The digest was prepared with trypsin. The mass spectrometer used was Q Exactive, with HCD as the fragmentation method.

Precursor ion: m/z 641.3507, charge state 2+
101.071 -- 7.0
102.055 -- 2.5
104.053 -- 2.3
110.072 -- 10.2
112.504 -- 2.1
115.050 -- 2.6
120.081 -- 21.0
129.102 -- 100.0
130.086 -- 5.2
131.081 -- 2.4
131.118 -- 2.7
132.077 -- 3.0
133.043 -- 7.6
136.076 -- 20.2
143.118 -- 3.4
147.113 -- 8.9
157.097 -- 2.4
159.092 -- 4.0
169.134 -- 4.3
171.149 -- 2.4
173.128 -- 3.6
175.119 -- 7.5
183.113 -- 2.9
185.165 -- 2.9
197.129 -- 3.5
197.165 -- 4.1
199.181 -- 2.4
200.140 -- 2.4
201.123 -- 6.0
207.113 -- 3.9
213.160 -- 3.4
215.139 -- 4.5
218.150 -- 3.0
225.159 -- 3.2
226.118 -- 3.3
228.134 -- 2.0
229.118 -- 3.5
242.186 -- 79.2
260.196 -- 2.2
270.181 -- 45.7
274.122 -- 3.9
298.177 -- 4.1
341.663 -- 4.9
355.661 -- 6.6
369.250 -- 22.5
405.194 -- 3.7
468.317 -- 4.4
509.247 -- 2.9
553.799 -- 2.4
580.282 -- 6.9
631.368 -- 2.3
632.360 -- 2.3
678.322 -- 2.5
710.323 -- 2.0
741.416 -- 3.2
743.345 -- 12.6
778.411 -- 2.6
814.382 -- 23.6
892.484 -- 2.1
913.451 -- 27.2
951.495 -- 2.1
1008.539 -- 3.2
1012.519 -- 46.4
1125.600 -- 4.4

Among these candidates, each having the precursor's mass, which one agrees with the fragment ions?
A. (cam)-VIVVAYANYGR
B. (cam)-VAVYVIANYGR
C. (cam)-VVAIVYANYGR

A fits best. Match counts for b and y ions: 12 for A, 6 for B and 6 for C.

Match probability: 0.85
Labelled peaks:
* 129.102 = a1
* 136.076 = Imm-Y
* 157.097 = b1
* 175.119 = y1
* 185.165 = int(IV-CO)
* 213.160 = int(IV)
* 242.186 = a2
* 270.181 = b2
* 369.250 = b3
* 468.317 = b4
* 509.247 = y4
* 580.282 = y5
* 743.345 = y6
* 814.382 = y7
* 913.451 = y8
* 1012.519 = y9
* 1125.600 = y10